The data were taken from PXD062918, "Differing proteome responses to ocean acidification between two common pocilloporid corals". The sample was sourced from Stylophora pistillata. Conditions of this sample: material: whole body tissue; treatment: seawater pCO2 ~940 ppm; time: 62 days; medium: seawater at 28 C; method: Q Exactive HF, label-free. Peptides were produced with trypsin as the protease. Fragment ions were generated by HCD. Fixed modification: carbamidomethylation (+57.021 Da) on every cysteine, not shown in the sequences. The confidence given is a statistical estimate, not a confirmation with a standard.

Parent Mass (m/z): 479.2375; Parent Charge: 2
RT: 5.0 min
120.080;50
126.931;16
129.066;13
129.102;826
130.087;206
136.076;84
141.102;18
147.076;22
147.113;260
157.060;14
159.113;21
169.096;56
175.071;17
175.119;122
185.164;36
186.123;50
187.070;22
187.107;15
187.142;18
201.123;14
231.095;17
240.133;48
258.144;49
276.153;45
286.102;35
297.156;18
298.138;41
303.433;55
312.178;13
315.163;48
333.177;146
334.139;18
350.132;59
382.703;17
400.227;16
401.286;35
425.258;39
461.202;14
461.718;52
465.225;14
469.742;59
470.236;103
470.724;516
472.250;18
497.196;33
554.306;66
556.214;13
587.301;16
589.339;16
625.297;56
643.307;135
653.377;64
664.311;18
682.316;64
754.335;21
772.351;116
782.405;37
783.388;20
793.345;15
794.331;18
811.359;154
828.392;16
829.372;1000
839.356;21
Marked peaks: 147.113 = y_1 +K, 276.153 = y_2 +E, 333.177 = y_3 +G, 643.307 = y_5 +YF, 772.351 = y_6 +E, 829.372 = y_7 +G, 186.123 = b_2 +KG, 315.163 = b_3 +E, 625.297 = b_5 +YF, 682.316 = b_6 +G, 811.359 = b_7 +E, 129.102 = y_1-18, 130.087 = y_1-17, 258.144 = y_2-18, 754.335 = y_6-18, 169.096 = b_2-17, 297.156 = b_3-18, 298.138 = b_3-17, 461.202 = b_4-17, 664.311 = b_6-18, 793.345 = b_7-18, 794.331 = b_7-17, 470.236 = parent-18^2, 470.724 = parent-17^2, 187.070 = int. GE, 334.139 = int. FGE, 350.132 = int. GEY, 120.080 = F immonium, 136.076 = Y immonium
Peptide call: KGEYFGEK
Match probability: 99%
Modifications: none; Molecular formula: C44H64N10O14; Theoretical neutral mass: 956.4603 Da; Mass error: +0.1 ppm; Share of listed intensity explained: 80%; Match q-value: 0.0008; From protein: cGMP-dependent protein kinase (Prkg1, A0A2B4SR44); Taxon: Stylophora pistillata; Observed mass: 956.460 Da; Residues the ladder does not order: Y4-F5